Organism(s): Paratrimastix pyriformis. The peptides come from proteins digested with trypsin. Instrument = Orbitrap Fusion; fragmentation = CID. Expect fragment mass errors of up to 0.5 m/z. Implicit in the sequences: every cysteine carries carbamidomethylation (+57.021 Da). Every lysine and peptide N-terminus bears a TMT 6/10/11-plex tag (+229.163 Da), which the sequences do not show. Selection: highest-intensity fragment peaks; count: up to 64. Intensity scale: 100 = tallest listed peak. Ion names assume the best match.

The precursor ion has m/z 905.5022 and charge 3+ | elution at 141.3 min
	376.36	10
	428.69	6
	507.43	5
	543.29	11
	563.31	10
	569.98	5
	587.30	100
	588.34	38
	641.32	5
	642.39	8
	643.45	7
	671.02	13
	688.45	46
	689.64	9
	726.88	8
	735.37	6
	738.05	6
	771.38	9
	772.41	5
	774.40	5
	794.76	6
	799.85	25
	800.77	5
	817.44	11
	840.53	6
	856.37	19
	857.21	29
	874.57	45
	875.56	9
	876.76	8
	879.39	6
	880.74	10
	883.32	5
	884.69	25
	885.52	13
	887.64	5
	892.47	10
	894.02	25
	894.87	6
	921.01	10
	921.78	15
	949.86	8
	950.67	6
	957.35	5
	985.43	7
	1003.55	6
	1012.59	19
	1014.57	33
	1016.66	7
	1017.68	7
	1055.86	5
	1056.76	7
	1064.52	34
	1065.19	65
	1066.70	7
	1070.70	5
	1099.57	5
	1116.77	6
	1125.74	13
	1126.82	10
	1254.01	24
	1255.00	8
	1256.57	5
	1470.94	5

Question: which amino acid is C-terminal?
Lysine, written K.

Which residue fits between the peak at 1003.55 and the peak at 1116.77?
The interval measures 113.22 and matches leucine or isoleucine (L/I), residue mass 113.08.

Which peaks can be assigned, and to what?
376.36 -> y1+ | 543.29 -> b3+ | 587.30 -> y3+ | 588.34 -> y3+ iso1 | 642.39 -> b4+ | 671.02 -> b10++ | 688.45 -> y4+ | 689.64 -> y4+ iso1 | 735.37 -> b11++ | 771.38 -> b5+ | 772.41 -> b5+ iso1 | 799.85 -> b12++ | 817.44 -> y5+ | 856.37 -> b13++ or y6-H2O+ | 874.57 -> y6+ | 875.56 -> y6+ iso1 | 884.69 -> b6+ | 885.52 -> b6+ iso1 | 921.01 -> b14++ | 949.86 -> b15++ | 1003.55 -> y7+ | 1012.59 -> b7+ | 1064.52 -> b17++ | 1099.57 -> y8-NH3+ | 1116.77 -> y8+ | 1125.74 -> b8+ | 1126.82 -> b8+ iso1 | 1254.01 -> b9+ | 1255.00 -> b9+ iso1

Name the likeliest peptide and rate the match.
* TLVVELQLQSEELEGETPNK - 0.99

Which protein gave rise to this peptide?
Guanine nucleotide-binding protein (PAPYR_234, A0ABQ8UVT2), residues 269 to 288.